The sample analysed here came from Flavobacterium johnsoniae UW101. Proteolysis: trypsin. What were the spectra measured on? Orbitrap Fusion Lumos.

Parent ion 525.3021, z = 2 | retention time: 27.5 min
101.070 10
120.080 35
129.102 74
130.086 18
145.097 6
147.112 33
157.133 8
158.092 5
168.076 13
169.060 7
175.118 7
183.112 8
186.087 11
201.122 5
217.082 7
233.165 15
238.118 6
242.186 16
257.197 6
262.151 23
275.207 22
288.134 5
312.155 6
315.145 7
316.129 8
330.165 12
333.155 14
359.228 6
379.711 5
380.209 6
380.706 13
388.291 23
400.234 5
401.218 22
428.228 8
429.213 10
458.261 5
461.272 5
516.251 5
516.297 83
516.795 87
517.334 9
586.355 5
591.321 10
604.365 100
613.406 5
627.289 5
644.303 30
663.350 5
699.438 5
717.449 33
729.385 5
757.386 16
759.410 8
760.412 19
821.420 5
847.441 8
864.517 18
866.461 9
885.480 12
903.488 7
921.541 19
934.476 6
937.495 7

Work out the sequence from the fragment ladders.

The precursor at m/z 525.3021 with charge 2+ has a neutral mass of 1048.590 Da.

y ladder (C-terminus first), start = water + proton (19.018):
y1 147.112: +128.094 = K
y2 275.207: +128.095 = K
y3 388.291: +113.084 = L/I
y4 517.334: +129.043 = E
y5 604.365: +87.031 = S
y6 717.449: +113.084 = L/I
y7 864.517: +147.068 = F
y8 921.541: +57.024 = G
Final y -> MH+: 128.06 = Q

b ions read from the N-terminal end; the starting point is a proton (1.007):
b2 186.087: +185.080 = possibly A + N, or G + Q
b3 333.155: +147.068 = F
b? 903.488: +570.333 = an open gap
From the last b ion up to MH+ less water: 128.10 = K

QGFISELKK, calculated mass 1048.592 Da, is the peptide that was matched. Note that the steps do not separate L from I.

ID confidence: near certain, 99%
Peak identities: 101.070 a_1, 120.080 immonium F, 129.102 y_1-H2O, 130.086 y_1-NH3, 147.112 y_1, 158.092 a_2, 168.076 b_2-H2O, 169.060 b_2-NH3, 183.112 int IS-H2O, 186.087 b_2, 201.122 int IS, 217.082 int SE, 242.186 int LK, 257.197 y_2-H2O, 275.207 y_2, 312.155 int ISE-H2O, 315.145 b_3-H2O, 316.129 b_3-NH3, 330.165 int ISE, 333.155 b_3, 359.228 y_6(2+), 388.291 y_3, 428.228 b_4-H2O, 429.213 b_4-NH3, 458.261 int SELK, 461.272 y_8(2+), 516.297 parent-H2O(2+), 516.795 parent-H2O(2+) isotope, 517.334 y_4, 586.355 y_5-H2O, 604.365 y_5, 644.303 b_6-H2O, 699.438 y_6-H2O, 717.449 y_6, 757.386 b_7-H2O, 864.517 y_7, 885.480 b_8-H2O, 903.488 b_8, 921.541 y_8